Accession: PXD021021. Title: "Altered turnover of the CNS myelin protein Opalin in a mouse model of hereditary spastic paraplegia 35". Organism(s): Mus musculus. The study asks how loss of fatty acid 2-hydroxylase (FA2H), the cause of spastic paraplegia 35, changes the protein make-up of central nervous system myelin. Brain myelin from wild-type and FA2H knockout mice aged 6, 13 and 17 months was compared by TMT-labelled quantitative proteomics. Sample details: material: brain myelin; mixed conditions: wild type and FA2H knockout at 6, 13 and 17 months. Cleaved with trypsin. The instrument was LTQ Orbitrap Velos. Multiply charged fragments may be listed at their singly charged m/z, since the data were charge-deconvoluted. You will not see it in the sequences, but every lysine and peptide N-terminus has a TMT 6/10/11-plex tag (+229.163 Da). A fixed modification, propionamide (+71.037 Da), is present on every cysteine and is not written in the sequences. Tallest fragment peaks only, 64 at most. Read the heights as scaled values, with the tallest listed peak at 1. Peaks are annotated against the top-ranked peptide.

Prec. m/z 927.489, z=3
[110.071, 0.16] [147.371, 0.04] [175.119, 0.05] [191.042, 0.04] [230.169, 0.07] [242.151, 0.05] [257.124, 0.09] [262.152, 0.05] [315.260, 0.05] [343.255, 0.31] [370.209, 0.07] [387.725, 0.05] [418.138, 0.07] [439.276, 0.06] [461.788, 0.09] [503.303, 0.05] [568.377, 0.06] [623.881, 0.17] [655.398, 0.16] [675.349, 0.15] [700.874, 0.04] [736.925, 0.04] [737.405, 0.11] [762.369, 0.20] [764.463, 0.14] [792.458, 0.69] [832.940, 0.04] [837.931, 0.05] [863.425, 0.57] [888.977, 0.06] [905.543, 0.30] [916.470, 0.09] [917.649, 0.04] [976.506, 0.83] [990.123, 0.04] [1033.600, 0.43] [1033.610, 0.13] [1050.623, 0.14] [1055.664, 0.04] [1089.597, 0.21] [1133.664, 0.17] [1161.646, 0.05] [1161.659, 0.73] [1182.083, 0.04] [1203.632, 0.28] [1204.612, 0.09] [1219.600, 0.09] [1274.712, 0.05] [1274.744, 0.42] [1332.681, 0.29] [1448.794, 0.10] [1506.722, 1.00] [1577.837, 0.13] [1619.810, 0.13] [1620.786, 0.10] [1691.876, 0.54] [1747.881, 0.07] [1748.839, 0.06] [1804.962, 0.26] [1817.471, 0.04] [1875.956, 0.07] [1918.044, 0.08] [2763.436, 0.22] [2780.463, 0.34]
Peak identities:
mz,ion
110.071,imm H
175.119,y1
230.169,cleaved tag
242.151,IQ internal
257.124,QQ internal
262.152,y2
315.260,a1
343.255,b1
370.209,IQQ internal
387.725,b5-H2O++
418.138,CEN internal
655.398,b4
675.349,y6
762.369,y7
764.463,a5
792.458,b5
837.931,b12-NH3++
863.425,y8
905.543,b6
976.506,y9
1033.600,b7
1089.597,y10
1133.664,a8
1161.659,b8
1203.632,y11
1219.600,y21++
1274.744,b9
1332.681,y12
1448.794,b10
1506.722,y13
1577.837,b11
1619.810,y14
1691.876,b12
1747.881,y15
1804.962,b13
1918.044,b14
2780.463,precursor
Leading candidate: IPQSHIQQICENILTSGENLSR
Assignment confidence: near certain
Alternatives: none
Modifications: only the fixed ones
Chemical formula: C115[13C]4H199N34[15N]O39S
Bond coverage: 16 of 21
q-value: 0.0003
Organism: Mus musculus